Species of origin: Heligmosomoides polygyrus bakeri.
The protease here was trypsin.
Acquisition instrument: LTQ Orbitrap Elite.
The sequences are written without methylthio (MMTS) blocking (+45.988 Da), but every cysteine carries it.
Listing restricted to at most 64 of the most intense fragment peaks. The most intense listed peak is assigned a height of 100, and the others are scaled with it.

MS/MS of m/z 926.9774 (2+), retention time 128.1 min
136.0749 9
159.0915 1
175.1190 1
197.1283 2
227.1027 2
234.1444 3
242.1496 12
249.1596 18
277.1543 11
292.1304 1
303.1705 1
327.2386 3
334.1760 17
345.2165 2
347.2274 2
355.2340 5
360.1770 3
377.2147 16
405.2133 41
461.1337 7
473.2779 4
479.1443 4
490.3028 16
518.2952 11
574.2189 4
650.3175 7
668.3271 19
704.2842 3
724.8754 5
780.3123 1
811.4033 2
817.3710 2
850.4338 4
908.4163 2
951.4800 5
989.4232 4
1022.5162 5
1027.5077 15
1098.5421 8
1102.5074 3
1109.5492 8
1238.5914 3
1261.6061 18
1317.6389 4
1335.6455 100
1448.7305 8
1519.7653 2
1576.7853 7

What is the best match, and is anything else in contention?
* YIGALPESATSIMGDISK | 0.90

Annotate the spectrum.
y13 (1335.6455), b4 (405.2133), y13(2+) (668.3271), a2 (249.1596), b3 (334.1760), a5 (490.3028), a4 (377.2147), internal-IGA (242.1496), b2 (277.1543), b5 (518.2952), Imm-Y (136.0749), y14 (1448.7305), y11 (1109.5492), y6 (650.3175), y16 (1576.7853), y9 (951.4800), internal-IGAL (355.2340), y10 (1022.5162), y8 (850.4338), y13-H2O (1317.6389), y12 (1238.5914), y2 (234.1444), y3 (347.2274), internal-PE (227.1027), y15 (1519.7653)